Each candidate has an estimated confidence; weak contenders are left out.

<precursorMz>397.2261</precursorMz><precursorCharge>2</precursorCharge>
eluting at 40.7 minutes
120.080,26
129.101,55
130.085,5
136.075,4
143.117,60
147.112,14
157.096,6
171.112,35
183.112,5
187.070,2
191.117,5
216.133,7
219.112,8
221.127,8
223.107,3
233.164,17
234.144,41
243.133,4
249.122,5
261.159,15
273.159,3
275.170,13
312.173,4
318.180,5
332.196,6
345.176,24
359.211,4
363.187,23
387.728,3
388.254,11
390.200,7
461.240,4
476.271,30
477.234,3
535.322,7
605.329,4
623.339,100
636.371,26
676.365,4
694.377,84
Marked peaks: 147.112 [y1], 234.144 [y2], 363.187 [y3], 476.271 [y4], 623.339 [y5], 312.173 [y5++], 694.377 [y6], 171.112 [b2], 318.180 [b3], 129.101 [y1-H2O], 130.085 [y1-NH3], 216.133 [y2-H2O], 345.176 [y3-H2O], 605.329 [y5-H2O], 676.365 [y6-H2O], 143.117 [a2], 191.117 [int. AF-CO], 219.112 [int. AF], 233.164 [int. FL-CO], 243.133 [int. LE], 261.159 [int. FL], 332.196 [int. AFL], 390.200 [int. FLE], 461.240 [int. AFLE], 477.234 [int. FLES], 120.080 [imm(F)]
Proposed peptides:
1) VAFLESK (prob. 0.99)
Modified residues: none | Molecular formula: C37H60N8O11 | Calculated mass: 792.4382 Da | Precursor neutral mass: 792.438 Da | Order not shown by the fragments: none

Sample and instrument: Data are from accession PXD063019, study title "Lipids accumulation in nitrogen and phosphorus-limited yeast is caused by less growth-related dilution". Species listed for the study: Yarrowia lipolytica and Rhodotorula toruloides. Sample details: strain: IFO0880; material: cells; method: label-free data-dependent acquisition, Orbitrap Fusion Lumos. Digestion: trypsin. Fragmentation method: HCD.